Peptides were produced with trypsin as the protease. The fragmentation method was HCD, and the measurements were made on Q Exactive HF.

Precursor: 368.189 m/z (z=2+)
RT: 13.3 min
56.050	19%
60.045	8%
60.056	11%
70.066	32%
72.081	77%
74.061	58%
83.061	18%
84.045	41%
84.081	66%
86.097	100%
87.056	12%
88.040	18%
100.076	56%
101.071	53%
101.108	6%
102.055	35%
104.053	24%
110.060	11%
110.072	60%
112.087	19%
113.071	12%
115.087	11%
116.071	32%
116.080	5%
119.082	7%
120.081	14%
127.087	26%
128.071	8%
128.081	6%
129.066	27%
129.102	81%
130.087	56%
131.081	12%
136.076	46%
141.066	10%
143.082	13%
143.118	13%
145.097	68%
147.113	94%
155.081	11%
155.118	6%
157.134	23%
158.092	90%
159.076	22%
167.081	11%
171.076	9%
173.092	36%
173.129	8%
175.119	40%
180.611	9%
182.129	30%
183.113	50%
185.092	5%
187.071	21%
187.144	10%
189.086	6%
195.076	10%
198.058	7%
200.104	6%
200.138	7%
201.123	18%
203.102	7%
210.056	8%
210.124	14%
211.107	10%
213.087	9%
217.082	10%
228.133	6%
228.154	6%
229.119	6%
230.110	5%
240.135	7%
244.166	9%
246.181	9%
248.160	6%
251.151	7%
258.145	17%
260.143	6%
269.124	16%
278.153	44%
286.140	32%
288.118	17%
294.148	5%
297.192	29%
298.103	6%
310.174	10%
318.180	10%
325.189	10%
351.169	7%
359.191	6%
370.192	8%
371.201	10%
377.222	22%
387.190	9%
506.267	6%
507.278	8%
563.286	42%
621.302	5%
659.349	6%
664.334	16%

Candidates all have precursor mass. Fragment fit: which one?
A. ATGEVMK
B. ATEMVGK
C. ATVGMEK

A - ATGEVMK. b and y ions that find a matching peak: 8 for A, 4 for B and 4 for C.

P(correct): 0.99
Fragment assignments: 147.11 y1 | 278.15 y2 | 377.22 y3 | 506.27 y4 | 563.29 y5 | 664.33 y6 | 173.09 b2 | 230.11 b3 | 129.10 y1-H2O | 130.09 y1-NH3 | 260.14 y2-H2O | 155.08 b2-H2O | 145.10 a2 | 286.14 internal-GEV | 288.12 internal-TGE | 387.19 internal-TGEV | 72.08 immonium V | 74.06 immonium T | 84.05 immonium E-H2O | 84.08 immonium K-NH3 | 101.11 immonium K | 102.06 immonium E | 104.05 immonium M